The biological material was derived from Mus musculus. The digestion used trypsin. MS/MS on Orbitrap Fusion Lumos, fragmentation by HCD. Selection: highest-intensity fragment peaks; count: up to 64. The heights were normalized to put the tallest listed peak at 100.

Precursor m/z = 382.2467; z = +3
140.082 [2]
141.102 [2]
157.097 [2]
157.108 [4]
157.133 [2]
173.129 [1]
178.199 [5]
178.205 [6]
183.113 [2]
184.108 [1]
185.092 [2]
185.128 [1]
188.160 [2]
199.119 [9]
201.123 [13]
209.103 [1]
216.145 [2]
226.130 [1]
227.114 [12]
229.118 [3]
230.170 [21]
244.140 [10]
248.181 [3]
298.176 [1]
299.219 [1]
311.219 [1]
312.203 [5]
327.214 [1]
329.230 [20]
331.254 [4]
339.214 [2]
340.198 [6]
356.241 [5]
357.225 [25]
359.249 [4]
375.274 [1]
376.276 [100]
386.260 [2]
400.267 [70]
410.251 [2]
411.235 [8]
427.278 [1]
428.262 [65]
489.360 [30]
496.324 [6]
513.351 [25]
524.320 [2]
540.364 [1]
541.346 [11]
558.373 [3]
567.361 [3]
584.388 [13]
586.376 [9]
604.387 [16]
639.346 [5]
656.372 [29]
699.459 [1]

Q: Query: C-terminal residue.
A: Lysine, written K.

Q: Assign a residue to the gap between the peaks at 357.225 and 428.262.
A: That is a gap of 71.037, so it matches alanine (A) (residue mass 71.037).

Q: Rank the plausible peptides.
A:
1. RSLALDLK(tmt), high

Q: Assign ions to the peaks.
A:
int LA-CO: 157.133
int SL-CO: 173.129
int SL-H2O: 183.113
int LA: 185.128
int SL: 201.123
a2: 216.145
b2-H2O: 226.130
b2-NH3: 227.114
int LD: 229.118
intact tag: 230.170
b2: 244.140
a3: 329.230
b3-H2O: 339.214
b3-NH3: 340.198
b3: 357.225
y1-NH3: 359.249
y1: 376.276
a4: 400.267
b4-H2O: 410.251
b4-NH3: 411.235
b4: 428.262
y2: 489.360
a5: 513.351
b5-NH3: 524.320
b5: 541.346
y3-H2O: 586.376
y3: 604.387
b6-NH3: 639.346
b6: 656.372
y4-H2O: 699.459

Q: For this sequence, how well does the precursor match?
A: Calc. m/z 382.2466, error +0.4 ppm.

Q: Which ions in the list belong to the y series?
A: y1, y2 and y3.

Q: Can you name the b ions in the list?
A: b2, b3, b4, b5 and b6.

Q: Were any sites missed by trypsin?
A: Yes; the enzyme missed 1, after R1.